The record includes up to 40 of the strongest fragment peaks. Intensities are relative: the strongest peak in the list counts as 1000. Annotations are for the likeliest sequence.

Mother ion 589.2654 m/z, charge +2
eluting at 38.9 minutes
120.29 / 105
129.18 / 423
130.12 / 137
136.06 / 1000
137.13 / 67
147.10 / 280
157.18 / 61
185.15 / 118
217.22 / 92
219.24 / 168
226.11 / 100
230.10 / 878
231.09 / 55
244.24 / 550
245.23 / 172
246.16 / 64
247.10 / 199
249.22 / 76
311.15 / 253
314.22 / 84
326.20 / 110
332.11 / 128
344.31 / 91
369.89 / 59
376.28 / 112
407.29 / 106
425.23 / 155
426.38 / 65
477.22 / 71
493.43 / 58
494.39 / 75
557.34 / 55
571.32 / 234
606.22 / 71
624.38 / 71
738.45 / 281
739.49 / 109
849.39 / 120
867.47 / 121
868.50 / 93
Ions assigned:
ion	m/z
y1	147.10
y2	244.24
y3	407.29
y4	494.39
y6	738.45
y6^2+	369.89
y7	867.47
b2	311.15
y1-H2O	129.18
y2-H2O	226.11
y4-NH3	477.22
y5-NH3	624.38
y7-H2O	849.39
y7-H2O^2+	425.23
y6 M+1	739.49
Matches: {"YM[Oxidation]EPFSYPK": "near certain"}
Modifications: oxidation on M2
Formula: C56H76N10O16S
Monoisotopic mass: 1176.5161 Da
Mass error: +0.1 ppm
Bond coverage: 6 of 8
Precursor neutral mass: 1176.516 Da
Order not shown by the fragments: Y1-M2, P4-F5

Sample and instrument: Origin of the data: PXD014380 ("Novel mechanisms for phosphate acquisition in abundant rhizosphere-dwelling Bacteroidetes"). The sample was sourced from Flavobacterium sp. 316. Sample details: strain: DSM2064 (UW101); treatment: phosphate deplete; dose: 50 µM KH2PO4; medium: Minimal A medium with glucose. The proteins had been digested by trypsin. Instrument of acquisition: Orbitrap Fusion ETD. Low-resolution MS/MS; allow 0.5 m/z on fragment masses.